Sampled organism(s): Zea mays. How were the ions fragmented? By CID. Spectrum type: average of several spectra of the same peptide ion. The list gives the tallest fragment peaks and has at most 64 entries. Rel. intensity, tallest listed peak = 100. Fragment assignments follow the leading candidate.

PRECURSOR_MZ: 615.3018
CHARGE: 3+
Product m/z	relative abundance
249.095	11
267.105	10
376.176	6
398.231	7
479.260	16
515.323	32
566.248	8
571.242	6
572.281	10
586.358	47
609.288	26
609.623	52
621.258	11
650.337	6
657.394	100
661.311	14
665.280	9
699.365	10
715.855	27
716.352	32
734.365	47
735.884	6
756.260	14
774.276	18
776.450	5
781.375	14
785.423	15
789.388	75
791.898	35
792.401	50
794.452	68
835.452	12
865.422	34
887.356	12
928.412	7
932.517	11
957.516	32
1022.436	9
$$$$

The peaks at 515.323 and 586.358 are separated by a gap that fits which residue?
For a gap of 71.035, the match is alanine (A), with residue mass 71.037.

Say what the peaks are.
- 515.323: y4
- 586.358: y5
- 657.394: y6
- 794.452: y7
- 957.516: y8
- 479.260: y8^2+
- 650.337: y11^2+
- 715.855: y12^2+
- 789.388: y13^2+
- 572.281: y14^3+
- 267.105: b2
- 774.276: b6
- 887.356: b7
- 665.280: b11^2+
- 249.095: b2-H2O
- 756.260: b6-H2O
- 609.288: parent-H2O^3+
- 609.623: parent-NH3^3+
- 716.352: y12^2+ iso1

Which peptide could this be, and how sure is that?
1. EHFMDNLYHAALNLR, 0.99